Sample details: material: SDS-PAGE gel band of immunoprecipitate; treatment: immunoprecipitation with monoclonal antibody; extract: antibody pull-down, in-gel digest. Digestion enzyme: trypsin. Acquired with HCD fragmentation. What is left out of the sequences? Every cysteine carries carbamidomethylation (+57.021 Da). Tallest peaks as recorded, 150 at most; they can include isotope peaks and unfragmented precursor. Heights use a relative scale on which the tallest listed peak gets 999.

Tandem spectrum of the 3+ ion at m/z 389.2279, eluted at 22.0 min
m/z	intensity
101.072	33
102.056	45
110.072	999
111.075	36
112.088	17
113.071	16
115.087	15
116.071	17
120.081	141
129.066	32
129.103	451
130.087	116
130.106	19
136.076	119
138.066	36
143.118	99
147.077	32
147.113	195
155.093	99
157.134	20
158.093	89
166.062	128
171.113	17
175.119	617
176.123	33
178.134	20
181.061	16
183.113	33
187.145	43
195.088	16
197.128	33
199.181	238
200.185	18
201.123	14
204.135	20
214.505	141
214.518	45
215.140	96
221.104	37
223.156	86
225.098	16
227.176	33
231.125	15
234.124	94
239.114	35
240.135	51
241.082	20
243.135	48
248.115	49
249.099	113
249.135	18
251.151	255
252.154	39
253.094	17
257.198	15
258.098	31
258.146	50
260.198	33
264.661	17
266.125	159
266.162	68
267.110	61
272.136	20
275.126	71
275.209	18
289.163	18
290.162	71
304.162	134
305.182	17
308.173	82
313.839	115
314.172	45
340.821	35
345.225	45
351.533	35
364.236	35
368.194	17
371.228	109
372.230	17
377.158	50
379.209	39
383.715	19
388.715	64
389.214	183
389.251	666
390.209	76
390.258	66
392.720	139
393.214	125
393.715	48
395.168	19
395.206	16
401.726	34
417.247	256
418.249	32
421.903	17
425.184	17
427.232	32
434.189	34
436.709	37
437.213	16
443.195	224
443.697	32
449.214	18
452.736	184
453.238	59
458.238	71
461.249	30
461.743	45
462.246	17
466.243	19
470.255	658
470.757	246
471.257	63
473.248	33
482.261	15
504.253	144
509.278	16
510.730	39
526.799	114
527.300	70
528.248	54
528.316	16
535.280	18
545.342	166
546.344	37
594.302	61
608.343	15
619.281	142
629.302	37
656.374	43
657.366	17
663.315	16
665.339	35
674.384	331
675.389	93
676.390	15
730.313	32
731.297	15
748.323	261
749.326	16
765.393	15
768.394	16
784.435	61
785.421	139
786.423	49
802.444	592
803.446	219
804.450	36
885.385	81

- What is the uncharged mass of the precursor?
  1164.662 Da = 3 × (m/z − 1.00728).

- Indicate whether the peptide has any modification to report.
  Nope.

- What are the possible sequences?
  1. LLHQEKLER (99%)

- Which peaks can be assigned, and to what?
  Imm-Q 101.07
Imm-E 102.06
Imm-H 110.07
Imm-H isotope 111.08
Imm-R-NH3 112.09
y1-NH3+ 158.09
y1+ 175.12
y1+ isotope 176.12
a2+ 199.18
a2+ isotope 200.19
int. LE-CO 215.14
int. LH-CO 223.16
b2+ 227.18
int. EK-H2O 240.14
int. LE 243.14
int. LH 251.15
int. LH isotope 252.15
int. EK 258.15
y4-NH3++ 264.66
int. HQ 266.13
y2+ 304.16
y7+++ 313.84
y7+++ isotope 314.17
y8+++ 351.53
b3+ 364.24
int. EKL 371.23
int. EKL isotope 372.23
int. HQE-H2O 377.16
int. LHQ 379.21
y6-H2O++ 392.72
y6-NH3++ 393.21
y6-NH3++ isotope 393.72
int. HQE 395.17
y6++ 401.73
y3+ 417.25
y3+ isotope 418.25
y7-H2O++ 461.25
y7-NH3++ 461.74
y7-NH3++ isotope 462.25
y7++ 470.26
y7++ isotope 470.76
y7++ 2nd isotope 471.26
y8++ 526.80
y8++ isotope 527.30
y4-NH3+ 528.32
y4+ 545.34
y4+ isotope 546.34
y5-H2O+ 656.37
y5+ 674.38
y5+ isotope 675.39
y5+ 2nd isotope 676.39
y6-H2O+ 784.44
y6-NH3+ 785.42
y6-NH3+ isotope 786.42
y6+ 802.44
y6+ isotope 803.45
y6+ 2nd isotope 804.45
Apparently also in the isolation window: LGIHEDSQNR [z=3] - b2+ 171.11, y2+ 289.16, y4+ 504.25, y5+ 619.28, y6+ 748.32, y7+ 885.39